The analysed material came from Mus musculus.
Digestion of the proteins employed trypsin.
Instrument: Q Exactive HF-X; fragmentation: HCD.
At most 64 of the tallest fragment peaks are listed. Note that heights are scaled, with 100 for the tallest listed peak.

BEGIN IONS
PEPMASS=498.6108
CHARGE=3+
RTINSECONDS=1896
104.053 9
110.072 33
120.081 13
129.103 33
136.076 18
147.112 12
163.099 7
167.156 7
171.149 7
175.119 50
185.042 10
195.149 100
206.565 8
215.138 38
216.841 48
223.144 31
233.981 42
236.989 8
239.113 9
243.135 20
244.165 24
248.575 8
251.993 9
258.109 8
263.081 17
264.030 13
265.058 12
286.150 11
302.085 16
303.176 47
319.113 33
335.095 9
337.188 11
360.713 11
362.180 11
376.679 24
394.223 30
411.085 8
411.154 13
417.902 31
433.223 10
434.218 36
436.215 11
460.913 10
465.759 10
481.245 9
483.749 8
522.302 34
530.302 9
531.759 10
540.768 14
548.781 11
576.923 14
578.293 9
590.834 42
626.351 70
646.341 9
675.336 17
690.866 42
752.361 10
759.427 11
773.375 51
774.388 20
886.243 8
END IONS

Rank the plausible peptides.
1. LEAHIRVPSSTAGR	0.99

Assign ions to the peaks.
110.07 is imm(H); 175.12 is y(1); 215.14 is a(2); 243.14 is b(2); 286.15 is y(3)-NH3; 303.18 is y(3); 360.71 is b(6)^2; 394.22 is y(11)^3; 417.90 is y(12)^3; 433.22 is b(4)-H2O; 460.91 is y(13)^3; 465.76 is y(9)^2; 522.30 is y(10)^2; 578.29 is y(6); 590.83 is y(11)^2; 626.35 is y(12)^2; 675.34 is y(7); 690.87 is y(13)^2